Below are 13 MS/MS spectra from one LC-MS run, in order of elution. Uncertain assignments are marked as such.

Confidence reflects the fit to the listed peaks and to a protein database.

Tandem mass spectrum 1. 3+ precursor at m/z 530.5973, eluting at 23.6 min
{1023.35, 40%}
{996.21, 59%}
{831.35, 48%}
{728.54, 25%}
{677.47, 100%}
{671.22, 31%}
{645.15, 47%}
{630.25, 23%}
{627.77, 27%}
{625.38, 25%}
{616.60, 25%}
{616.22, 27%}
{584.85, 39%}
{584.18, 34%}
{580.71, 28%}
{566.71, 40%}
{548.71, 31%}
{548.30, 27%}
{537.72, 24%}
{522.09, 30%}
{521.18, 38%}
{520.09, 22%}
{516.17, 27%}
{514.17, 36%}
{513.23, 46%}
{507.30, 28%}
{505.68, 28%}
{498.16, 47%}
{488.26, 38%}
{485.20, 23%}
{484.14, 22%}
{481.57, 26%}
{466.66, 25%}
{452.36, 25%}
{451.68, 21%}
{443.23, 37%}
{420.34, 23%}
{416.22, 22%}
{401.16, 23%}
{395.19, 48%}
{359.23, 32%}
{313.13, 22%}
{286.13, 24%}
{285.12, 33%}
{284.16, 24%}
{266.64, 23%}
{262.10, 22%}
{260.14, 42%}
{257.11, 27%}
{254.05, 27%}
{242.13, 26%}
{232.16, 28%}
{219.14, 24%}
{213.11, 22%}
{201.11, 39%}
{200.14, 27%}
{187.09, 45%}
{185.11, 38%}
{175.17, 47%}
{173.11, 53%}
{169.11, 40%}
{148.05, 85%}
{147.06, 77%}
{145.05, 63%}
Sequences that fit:
1. ATVM(+15.99)RETC(+57.02)HEVLK	medium
Annotation: 145.05: a2; 147.06: y1; 173.11: b2; 242.13: y2-H2O; 254.05: b3-H2O; 260.14: y2; 313.13: y5²⁺; 359.23: y3; 401.16: b4-H2O; 488.26: y4; 616.22: b10²⁺; 625.38: y5

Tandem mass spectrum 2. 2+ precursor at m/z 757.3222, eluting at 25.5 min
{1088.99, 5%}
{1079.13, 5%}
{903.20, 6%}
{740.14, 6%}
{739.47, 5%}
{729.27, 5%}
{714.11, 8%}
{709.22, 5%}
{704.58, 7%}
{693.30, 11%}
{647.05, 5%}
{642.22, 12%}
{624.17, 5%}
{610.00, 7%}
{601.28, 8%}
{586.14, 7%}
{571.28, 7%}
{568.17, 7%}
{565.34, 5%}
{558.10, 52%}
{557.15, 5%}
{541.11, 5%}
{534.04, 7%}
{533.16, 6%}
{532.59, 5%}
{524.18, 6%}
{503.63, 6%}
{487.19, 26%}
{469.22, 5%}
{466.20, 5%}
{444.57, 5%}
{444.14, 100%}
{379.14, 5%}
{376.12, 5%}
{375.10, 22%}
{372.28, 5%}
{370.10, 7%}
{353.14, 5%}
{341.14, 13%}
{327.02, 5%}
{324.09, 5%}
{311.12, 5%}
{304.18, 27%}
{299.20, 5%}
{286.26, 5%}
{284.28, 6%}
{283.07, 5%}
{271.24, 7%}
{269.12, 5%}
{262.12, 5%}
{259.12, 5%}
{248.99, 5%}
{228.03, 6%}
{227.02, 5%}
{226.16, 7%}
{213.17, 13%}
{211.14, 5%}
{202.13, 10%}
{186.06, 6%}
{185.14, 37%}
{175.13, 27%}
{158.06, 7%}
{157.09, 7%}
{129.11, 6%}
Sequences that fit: not identified

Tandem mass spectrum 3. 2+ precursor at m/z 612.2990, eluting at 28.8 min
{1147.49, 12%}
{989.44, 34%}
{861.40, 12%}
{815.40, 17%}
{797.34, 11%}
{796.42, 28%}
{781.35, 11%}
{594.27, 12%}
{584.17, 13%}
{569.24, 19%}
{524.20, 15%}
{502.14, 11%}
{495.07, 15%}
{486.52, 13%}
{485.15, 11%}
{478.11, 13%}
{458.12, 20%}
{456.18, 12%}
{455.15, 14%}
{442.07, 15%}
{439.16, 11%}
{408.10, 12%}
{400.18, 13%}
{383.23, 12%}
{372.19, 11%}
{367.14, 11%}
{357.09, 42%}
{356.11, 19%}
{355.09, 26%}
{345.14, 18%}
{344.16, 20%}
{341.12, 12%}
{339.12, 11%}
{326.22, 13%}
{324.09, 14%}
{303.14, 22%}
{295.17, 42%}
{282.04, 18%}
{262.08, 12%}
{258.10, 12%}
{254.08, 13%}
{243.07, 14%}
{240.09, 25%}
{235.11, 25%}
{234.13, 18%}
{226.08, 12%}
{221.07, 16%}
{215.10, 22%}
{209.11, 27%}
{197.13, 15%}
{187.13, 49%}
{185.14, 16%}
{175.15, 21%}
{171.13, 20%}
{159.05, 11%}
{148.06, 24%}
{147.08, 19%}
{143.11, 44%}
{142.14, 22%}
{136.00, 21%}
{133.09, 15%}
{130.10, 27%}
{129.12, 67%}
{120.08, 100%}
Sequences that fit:
1. ITEKTNQNFE	medium
Annotation: 120.08: F immonium; 148.06: y1; 187.13: a2; 197.13: b2-H2O; 215.10: b2; 295.17: y2; 326.22: b3-H2O; 344.16: b3; 455.15: b4-NH3; 815.40: b7

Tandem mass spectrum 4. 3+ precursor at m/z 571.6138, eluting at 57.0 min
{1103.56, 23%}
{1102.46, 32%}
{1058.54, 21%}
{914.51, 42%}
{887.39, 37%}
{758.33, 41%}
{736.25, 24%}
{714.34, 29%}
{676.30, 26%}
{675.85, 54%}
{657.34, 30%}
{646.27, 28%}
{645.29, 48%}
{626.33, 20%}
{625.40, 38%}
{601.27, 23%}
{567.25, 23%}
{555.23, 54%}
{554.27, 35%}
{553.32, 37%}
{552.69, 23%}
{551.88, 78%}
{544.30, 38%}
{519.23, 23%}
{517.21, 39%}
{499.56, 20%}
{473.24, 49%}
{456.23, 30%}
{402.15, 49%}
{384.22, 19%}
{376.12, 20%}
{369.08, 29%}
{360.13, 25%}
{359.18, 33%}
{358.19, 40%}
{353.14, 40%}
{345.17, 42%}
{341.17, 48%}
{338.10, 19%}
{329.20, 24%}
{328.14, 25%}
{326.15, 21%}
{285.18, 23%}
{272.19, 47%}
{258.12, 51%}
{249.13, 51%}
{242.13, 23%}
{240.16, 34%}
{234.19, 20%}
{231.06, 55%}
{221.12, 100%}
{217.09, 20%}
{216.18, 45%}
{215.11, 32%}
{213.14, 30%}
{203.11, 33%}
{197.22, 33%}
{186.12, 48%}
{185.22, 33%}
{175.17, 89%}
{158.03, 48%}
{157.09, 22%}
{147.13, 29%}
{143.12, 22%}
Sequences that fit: unassigned

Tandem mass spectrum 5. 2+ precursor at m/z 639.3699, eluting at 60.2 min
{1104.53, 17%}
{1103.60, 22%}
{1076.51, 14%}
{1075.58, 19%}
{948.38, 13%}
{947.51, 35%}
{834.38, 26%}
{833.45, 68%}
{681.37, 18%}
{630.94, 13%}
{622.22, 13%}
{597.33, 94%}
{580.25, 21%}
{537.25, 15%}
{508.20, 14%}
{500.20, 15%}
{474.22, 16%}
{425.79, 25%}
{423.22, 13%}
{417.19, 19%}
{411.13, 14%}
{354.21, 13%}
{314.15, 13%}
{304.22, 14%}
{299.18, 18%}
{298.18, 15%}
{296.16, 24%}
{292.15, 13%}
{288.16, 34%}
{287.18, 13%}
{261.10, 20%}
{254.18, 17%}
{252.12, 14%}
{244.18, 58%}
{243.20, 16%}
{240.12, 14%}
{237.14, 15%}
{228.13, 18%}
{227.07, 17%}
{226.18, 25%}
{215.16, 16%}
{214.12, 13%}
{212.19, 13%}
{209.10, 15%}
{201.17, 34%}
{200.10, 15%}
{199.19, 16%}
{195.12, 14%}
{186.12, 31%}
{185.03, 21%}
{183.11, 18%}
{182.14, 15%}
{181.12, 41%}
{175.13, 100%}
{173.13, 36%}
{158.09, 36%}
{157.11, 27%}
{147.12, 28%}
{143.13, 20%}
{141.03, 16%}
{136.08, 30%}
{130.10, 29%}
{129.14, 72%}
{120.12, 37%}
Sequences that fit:
1. LSINPRPPVER	fairly high
Cleavages seen: 7 of 10; Residues the ladder does not order: L1-S2, P5-R6, P8-V9
Annotation: 157.11: y1-H2O; 173.13: a2; 175.13: y1; 183.11: b2-H2O; 201.17: b2; 287.18: y2-NH3; 296.16: b3-H2O; 299.18: y5²⁺; 304.22: y2; 314.15: b3; 411.13: b4-NH3; 425.79: y7²⁺; 500.20: y4; 508.20: b5-NH3; 597.33: y5; 681.37: b6; 1103.60: b10; 1104.53: b10 M+1

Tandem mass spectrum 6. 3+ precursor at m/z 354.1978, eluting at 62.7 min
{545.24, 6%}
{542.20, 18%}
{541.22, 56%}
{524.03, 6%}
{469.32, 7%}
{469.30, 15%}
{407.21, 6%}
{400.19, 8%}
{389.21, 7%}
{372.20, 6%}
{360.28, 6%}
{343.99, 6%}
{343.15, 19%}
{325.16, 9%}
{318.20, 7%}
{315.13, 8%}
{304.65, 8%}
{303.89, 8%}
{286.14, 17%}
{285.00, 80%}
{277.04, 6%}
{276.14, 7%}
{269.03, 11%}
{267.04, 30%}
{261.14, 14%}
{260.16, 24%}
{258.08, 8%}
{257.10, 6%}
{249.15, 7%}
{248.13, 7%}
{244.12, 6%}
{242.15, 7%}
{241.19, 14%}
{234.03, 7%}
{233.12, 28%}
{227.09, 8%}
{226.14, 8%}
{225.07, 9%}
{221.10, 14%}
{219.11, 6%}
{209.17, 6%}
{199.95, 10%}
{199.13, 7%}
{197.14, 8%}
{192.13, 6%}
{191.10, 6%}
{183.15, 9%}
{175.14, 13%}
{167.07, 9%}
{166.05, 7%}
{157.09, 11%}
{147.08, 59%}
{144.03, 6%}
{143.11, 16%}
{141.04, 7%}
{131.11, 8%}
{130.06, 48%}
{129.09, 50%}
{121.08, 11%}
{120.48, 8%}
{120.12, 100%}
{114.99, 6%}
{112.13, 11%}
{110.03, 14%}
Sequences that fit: no reliable match

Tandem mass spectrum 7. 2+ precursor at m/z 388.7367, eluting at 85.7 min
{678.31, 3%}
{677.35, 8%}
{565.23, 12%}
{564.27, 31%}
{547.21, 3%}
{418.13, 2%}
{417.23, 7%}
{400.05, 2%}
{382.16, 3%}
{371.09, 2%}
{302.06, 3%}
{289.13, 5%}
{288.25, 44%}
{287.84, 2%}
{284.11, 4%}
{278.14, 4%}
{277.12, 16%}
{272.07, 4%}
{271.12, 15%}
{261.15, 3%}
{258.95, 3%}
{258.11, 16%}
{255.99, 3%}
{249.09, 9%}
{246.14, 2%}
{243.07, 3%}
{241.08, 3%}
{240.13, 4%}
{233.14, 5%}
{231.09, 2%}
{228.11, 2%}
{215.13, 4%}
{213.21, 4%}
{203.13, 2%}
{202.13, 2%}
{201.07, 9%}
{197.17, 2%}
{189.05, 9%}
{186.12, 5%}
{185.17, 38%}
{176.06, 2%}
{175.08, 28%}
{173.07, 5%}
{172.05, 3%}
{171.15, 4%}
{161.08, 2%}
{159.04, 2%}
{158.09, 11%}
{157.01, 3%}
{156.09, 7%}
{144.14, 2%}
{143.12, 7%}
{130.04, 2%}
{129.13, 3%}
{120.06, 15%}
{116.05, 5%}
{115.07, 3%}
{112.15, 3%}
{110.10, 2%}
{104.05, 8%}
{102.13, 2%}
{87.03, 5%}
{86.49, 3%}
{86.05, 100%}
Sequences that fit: no reliable match

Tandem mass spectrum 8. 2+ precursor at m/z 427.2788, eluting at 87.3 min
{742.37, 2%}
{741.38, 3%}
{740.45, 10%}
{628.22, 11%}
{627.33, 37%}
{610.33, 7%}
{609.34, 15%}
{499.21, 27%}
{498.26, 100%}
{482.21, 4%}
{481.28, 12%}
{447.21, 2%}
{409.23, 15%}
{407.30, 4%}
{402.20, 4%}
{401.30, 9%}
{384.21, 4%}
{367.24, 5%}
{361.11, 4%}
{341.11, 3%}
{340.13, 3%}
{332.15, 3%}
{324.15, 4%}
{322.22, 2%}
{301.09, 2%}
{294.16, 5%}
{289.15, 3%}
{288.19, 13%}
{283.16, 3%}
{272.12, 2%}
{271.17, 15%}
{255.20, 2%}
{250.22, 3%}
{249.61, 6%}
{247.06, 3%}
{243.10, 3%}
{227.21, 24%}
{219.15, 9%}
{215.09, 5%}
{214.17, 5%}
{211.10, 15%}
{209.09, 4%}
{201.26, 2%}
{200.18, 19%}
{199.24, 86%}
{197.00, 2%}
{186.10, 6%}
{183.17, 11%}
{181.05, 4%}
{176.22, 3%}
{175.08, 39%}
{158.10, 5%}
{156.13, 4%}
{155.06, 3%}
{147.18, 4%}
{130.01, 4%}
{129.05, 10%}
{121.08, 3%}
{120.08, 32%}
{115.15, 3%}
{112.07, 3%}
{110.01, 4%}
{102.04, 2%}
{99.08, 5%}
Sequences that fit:
1. LIEPLIR	fairly high
Cleavages seen: 6 of 6; Residues the ladder does not order: none
Annotation: 158.10: y1-NH3; 175.08: y1; 199.24: a2; 209.09: b2-H2O; 227.21: b2; 271.17: y2-NH3; 288.19: y2; 384.21: y3-NH3; 401.30: y3; 481.28: y4-NH3; 482.21: y4-NH3 M+1; 498.26: y4; 499.21: y4 M+1; 609.34: y5-H2O; 627.33: y5; 628.22: y5 M+1; 740.45: y6; 741.38: y6 M+1

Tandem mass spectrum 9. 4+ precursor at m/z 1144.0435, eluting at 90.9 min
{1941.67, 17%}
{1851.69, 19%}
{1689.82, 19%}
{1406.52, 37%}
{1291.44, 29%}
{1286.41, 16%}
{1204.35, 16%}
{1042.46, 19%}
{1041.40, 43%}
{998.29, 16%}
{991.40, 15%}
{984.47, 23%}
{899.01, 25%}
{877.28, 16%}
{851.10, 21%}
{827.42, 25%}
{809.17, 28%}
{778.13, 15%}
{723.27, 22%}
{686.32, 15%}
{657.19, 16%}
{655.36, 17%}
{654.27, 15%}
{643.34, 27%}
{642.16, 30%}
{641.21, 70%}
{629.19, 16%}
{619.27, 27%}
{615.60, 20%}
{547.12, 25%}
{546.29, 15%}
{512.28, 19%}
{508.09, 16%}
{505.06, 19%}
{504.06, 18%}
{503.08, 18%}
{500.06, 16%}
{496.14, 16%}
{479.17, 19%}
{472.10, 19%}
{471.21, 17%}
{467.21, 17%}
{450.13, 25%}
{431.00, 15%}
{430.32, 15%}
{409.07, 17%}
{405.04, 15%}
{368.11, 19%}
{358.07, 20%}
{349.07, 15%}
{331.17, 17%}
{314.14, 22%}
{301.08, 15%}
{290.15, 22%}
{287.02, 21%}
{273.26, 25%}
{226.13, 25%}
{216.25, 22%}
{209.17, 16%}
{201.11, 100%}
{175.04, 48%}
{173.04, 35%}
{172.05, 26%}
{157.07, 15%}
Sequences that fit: no peptide assigned

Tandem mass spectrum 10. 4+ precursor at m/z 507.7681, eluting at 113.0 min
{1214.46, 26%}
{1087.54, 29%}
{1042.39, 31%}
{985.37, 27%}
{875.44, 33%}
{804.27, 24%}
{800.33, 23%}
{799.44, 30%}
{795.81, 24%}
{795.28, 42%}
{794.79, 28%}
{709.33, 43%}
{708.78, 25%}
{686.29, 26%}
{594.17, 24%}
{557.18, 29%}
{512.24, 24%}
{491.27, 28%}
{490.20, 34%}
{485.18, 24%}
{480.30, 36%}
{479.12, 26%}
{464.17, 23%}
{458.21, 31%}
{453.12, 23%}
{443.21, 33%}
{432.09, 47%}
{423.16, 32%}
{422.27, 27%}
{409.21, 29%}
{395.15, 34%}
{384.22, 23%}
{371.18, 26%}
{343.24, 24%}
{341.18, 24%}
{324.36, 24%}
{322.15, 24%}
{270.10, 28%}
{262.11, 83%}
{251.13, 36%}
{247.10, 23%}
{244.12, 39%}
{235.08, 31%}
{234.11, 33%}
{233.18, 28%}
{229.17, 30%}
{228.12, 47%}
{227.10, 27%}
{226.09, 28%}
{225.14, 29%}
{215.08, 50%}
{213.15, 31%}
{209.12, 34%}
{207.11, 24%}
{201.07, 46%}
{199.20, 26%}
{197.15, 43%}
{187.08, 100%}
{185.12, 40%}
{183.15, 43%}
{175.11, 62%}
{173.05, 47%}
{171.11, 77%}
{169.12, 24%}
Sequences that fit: unassigned

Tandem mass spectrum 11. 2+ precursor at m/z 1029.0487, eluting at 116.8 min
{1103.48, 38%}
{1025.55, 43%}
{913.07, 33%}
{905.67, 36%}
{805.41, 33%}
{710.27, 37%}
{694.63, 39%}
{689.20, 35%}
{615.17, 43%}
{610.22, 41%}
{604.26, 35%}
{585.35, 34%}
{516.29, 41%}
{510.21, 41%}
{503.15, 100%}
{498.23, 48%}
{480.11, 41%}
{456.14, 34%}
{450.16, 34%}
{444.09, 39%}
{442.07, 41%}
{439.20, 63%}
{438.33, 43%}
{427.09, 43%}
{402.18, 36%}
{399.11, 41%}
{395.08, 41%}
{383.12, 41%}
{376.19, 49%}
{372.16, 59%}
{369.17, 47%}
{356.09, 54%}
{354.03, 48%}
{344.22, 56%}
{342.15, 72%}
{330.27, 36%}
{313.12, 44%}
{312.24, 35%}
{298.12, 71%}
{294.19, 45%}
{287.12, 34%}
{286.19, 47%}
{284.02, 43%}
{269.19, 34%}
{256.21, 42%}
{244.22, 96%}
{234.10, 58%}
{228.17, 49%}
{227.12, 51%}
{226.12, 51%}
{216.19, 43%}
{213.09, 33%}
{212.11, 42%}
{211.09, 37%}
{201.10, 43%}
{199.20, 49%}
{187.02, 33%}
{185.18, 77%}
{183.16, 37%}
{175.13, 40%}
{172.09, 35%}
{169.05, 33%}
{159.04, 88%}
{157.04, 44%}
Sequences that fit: unassigned

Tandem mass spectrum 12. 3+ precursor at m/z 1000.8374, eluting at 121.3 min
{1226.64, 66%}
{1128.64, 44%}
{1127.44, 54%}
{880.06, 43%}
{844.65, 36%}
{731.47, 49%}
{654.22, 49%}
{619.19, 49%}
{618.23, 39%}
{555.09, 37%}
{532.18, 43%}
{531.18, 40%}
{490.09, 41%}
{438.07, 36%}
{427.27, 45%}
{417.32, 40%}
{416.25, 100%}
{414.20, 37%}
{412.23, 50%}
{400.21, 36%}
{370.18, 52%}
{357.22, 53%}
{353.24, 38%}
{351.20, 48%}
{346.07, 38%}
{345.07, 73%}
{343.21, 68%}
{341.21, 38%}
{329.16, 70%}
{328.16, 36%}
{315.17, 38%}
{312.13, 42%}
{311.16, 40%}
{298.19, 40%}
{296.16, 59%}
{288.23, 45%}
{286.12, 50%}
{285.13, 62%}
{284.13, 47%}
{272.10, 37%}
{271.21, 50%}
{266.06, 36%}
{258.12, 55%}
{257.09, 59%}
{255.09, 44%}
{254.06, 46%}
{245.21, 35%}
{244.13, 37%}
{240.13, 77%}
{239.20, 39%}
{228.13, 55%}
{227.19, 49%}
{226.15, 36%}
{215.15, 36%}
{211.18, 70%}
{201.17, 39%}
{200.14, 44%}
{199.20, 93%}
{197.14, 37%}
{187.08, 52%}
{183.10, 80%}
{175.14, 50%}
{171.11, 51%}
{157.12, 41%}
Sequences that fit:
1. GGLGLAEDTSDAAISC(+57.02)QQVGPIELSDRIK	medium
Annotation: 228.13: b3; 285.13: b4; 416.25: y3; 531.18: y4; 618.23: y5; 731.47: y6; 1226.64: y11

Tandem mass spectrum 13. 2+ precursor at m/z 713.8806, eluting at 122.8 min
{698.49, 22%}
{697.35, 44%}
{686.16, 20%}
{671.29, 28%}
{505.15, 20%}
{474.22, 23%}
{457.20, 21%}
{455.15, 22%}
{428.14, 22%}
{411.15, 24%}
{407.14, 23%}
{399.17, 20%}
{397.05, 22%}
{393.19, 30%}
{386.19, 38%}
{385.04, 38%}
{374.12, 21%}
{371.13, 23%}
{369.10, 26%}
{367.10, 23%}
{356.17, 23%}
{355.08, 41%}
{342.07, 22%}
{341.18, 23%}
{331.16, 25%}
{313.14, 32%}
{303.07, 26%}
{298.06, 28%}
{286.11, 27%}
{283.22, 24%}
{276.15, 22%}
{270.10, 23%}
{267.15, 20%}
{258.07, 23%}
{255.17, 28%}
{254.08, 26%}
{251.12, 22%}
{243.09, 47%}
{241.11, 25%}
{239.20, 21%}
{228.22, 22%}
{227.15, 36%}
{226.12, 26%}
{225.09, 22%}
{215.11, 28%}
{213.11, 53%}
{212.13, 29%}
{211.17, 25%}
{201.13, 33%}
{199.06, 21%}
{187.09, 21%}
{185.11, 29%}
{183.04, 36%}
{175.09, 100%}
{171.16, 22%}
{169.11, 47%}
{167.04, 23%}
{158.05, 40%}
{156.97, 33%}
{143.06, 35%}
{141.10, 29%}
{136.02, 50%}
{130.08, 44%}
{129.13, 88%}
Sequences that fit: none found

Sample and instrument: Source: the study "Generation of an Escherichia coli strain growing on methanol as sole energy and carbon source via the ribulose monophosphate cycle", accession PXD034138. In terms of species, the sample is from Escherichia coli. Experimental condition: material: cells. Enzyme used for proteolysis: trypsin. Instrument: Orbitrap Fusion Lumos. Fragment masses are of low resolution, good to about 0.5 m/z.